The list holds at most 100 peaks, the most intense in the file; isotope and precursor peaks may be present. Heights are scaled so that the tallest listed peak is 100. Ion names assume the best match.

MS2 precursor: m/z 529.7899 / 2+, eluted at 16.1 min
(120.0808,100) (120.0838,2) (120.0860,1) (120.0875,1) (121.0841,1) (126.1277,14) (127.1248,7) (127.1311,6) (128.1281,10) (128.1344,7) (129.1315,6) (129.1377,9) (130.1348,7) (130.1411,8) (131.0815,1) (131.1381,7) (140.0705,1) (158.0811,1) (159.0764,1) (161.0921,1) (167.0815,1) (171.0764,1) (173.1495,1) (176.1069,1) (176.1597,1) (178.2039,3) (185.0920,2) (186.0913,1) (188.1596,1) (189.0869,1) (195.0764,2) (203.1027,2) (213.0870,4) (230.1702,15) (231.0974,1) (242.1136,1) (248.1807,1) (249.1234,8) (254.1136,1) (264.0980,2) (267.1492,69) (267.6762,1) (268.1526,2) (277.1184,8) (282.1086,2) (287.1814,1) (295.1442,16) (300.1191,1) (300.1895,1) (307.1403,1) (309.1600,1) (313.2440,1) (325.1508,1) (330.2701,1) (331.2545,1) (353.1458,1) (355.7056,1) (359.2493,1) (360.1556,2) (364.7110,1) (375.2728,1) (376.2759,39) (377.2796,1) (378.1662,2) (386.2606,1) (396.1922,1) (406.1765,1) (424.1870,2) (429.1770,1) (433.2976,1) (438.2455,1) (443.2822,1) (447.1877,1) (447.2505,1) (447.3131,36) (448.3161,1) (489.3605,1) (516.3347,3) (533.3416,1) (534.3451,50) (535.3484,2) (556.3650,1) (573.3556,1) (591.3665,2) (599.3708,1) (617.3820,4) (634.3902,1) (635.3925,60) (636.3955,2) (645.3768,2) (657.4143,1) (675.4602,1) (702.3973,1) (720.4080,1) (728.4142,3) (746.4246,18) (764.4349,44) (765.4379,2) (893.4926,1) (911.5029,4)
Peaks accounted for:
y1 +K(tmt): 376.2759
y2 +A: 447.3131
y3 +S: 534.3451
y4 +T: 635.3925
y5 +E: 764.4349
y6 +F: 911.5029
b2 +FF: 295.1442
b3 +E: 424.1870
y1-17: 359.2493
y3-18: 516.3347
y4-18: 617.3820
y5-18: 746.4246
y6-18: 893.4926
y6-18^2: 447.2505
b3-18: 406.1765
a2: 267.1492
a3: 396.1922
int(SA-28): 131.0815
int(SA): 159.0764
int(TS-28): 161.0921
int(TS-18): 171.0764
int(TS): 189.0869
int(ET-28): 203.1027
int(ET-18): 213.0870
int(ET): 231.0974
int(FE-28): 249.1234
int(FE): 277.1184
int(FET-18): 360.1556
int(FET): 378.1662
Imm-F: 120.0808
intact tag: 230.1702
tag reporter: 126.1277
tag reporter: 127.1248
tag reporter: 127.1311
tag reporter: 128.1281
tag reporter: 128.1344
tag reporter: 129.1315
tag reporter: 129.1377
tag reporter: 130.1348
tag reporter: 130.1411
tag reporter: 131.1381
a2 13C: 268.1526
y1 13C: 377.2796
y2 13C: 448.3161
y3 13C: 535.3484
y4 13C: 636.3955
y5 13C: 765.4379
Possible peptides:
- FFETSAK(tmt) (99%)
Modified residues: a TMT 6/10/11-plex tag on K7; Molecular formula: C47[13C]4H76N9[15N]O14; Calculated mass: 1057.5647 Da; Precursor mass error: +0.5 ppm; Bond coverage: 6 of 6; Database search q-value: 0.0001; Measured neutral mass: 1057.565 Da; Order not fixed by the main ion series: none

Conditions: The specimen is from Mus musculus. Sample conditions: run type: fraction series; material: liver; genotype: Hlcs floxed; time: 24 h fasted; tmt mix: eGFP-injected control and iCre-injected Hlcs liver knockout; fraction: 1. Proteolysis was carried out with trypsin. Setup: Orbitrap Fusion Lumos, HCD.